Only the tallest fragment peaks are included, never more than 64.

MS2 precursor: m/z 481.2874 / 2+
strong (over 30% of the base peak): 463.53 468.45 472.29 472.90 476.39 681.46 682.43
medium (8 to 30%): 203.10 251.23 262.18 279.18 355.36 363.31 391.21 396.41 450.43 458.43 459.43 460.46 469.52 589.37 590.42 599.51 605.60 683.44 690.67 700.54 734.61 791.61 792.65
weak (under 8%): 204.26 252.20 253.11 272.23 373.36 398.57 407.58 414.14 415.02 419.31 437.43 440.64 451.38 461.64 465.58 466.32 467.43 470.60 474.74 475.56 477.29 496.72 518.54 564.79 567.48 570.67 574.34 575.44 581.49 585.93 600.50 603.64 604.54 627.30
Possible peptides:
1) GLTTILTSR (likely)
2) GITTILTSR (long shot)
Leucine and isoleucine cannot be told apart here.
Precursor neutral mass: 960.560 Da
Peak identities, taking the likeliest candidate: y2 at 262.18, y3 at 363.31, y4 at 476.39, y5 at 589.37, y7 at 791.61, y7++ at 396.41, b3 at 272.23, b4 at 373.36, b6 at 599.51, b7 at 700.54, b4-H2O at 355.36, b5-H2O at 468.45, b6-H2O at 581.49, b7-H2O at 682.43, a5 or y4-H2O at 458.43, p-H2O++ at 472.29, y4 iso1 at 477.29, b6 iso1 at 600.50, b7-H2O iso1 at 683.44, y7 iso1 at 792.65

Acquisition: Organism of origin: Selaginella moellendorffii. Experimental condition: run type: fraction series; material: green tissue; extract: native protein extract, size exclusion chromatography; fraction: SEC fraction 23. The peptides result from digestion with trypsin. The peptides were measured on Orbitrap Fusion Lumos. Expect fragment mass errors of up to 0.5 m/z.